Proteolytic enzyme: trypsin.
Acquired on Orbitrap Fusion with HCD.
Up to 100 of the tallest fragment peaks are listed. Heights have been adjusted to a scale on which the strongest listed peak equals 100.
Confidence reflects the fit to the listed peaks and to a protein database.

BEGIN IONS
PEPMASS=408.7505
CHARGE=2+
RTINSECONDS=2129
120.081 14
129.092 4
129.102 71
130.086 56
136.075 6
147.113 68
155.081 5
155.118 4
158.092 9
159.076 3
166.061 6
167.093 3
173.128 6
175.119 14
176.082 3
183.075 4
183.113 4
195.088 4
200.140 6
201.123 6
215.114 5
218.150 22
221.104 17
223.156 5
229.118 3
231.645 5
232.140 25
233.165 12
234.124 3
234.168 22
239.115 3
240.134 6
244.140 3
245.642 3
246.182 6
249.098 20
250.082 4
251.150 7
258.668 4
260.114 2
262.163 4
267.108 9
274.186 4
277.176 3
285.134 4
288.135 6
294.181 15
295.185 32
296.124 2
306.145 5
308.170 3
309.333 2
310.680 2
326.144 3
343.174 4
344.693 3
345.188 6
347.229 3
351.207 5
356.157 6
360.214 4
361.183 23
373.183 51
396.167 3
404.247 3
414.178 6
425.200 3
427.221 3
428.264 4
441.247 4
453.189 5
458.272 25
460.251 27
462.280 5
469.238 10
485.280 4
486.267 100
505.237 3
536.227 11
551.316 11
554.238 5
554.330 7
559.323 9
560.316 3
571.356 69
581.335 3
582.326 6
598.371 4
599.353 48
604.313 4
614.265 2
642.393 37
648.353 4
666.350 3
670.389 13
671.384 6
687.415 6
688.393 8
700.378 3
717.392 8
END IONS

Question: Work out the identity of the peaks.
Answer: 129.102 y1-H2O; 130.086 y1-NH3; 147.113 y1; 200.140 y2-H2O; 201.123 y2-NH3; 218.150 y2; 244.140 b2; 345.188 a3; 356.157 b3-NH3; 373.183 b3; 458.272 a4; 469.238 b4-NH3; 486.267 b4; 571.356 a5; 581.335 b5-H2O; 582.326 b5-NH3; 599.353 b5; 642.393 a6; 670.389 b6

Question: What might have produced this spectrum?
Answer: RSELIAK
Estimated confidence: good, 95%
Other possibilities: none found

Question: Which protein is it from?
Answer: Protein SET (SET, Q01105), residues 84 to 90; it is shared, with other genes numbering 1.

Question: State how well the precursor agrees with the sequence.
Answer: Calculated m/z 408.7505 implies an error of -0.1 ppm.

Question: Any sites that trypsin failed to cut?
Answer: 1, on the C-terminal side of R1.